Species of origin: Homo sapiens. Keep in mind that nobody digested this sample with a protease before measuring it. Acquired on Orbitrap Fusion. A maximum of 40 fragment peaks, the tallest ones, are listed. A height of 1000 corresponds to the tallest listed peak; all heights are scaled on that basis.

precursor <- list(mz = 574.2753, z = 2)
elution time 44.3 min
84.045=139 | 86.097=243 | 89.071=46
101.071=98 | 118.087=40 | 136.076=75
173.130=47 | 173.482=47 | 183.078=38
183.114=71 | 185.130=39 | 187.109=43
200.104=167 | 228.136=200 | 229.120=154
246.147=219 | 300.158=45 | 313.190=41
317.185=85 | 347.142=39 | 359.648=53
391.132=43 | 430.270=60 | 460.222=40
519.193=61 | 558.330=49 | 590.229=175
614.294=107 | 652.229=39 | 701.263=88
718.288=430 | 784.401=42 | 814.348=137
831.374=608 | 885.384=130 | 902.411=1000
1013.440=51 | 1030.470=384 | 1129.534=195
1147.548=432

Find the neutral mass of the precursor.
The value is 1146.536 Da, the product of (m/z − 1.00728) and 2.

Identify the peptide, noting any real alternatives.
AQM[+15.9949]NEQLAQV
Match confidence: very high

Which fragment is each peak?
902.411 is b8, 831.374 is b7, 1147.548 is precursor, 718.288 is b6, 1030.470 is b9, 86.097 is L/I immonium, 246.147 is y2, 228.136 is y2-H2O, 590.229 is b5, 200.104 is b2, 229.120 is y2-NH3, 84.045 is E-H2O immonium, 814.348 is b7-NH3, 885.384 is b8-NH3, 101.071 is Q immonium, 701.263 is b6-NH3, 317.185 is y3, 519.193 is internal QM[+15.9949]NE, 430.270 is y4, 1013.440 is b9-NH3, 558.330 is y5, 300.158 is y3-NH3, 391.132 is internal M[+15.9949]NE, 313.190 is internal QLA, 118.087 is y1, 185.130 is internal LA, 347.142 is b3, 183.078 is b2-NH3

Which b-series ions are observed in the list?
b2, b3, b5, b6, b7, b8 and b9.